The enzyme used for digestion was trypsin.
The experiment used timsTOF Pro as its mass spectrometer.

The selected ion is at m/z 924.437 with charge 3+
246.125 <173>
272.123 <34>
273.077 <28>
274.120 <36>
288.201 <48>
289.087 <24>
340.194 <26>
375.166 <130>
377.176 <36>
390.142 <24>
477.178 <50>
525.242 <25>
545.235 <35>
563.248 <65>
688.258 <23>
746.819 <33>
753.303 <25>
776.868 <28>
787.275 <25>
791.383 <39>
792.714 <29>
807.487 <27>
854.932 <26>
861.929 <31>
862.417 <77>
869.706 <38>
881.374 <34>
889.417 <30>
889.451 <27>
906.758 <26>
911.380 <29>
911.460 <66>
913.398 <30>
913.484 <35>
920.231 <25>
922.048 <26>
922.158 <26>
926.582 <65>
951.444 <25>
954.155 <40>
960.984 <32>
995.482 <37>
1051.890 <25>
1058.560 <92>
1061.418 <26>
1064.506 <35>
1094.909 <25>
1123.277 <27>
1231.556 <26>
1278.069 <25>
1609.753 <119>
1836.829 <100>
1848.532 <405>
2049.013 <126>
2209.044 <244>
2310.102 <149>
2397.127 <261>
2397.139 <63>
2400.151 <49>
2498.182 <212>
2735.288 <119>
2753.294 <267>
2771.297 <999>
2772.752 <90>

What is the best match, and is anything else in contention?
C[Carbamidomethyl]LTSTC[Carbamidomethyl]QVVITTSTSHGFTTGDEIR
Probability: 99%

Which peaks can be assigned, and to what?
246.13 = a2, 274.12 = b2, 288.20 = y2, 375.17 = b3, 390.14 = int TC[Carbamidomethyl]Q, 477.18 = int STC[Carbamidomethyl]Q, 545.24 = b5-H2O, 563.25 = b5, 791.38 = y7, 861.93 = y16++, 911.46 = y17++, 960.98 = y18++, 995.48 = y9, 1609.75 = y15, 2049.01 = y19, 2209.04 = y20, 2310.10 = y21, 2397.14 = y22, 2498.18 = y23, 2771.30 = parent

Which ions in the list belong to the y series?
y2, y7, y9, y15, y16, y17, y18, y19, y20, y21, y22 and y23.

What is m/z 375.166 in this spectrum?
m/z 375.166 is b3: the first 3 residues (CLT), charge 1+.

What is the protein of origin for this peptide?
TadG/vWA-family protein CpaL (cpaL, A0A0H3C404), residues 310 to 334.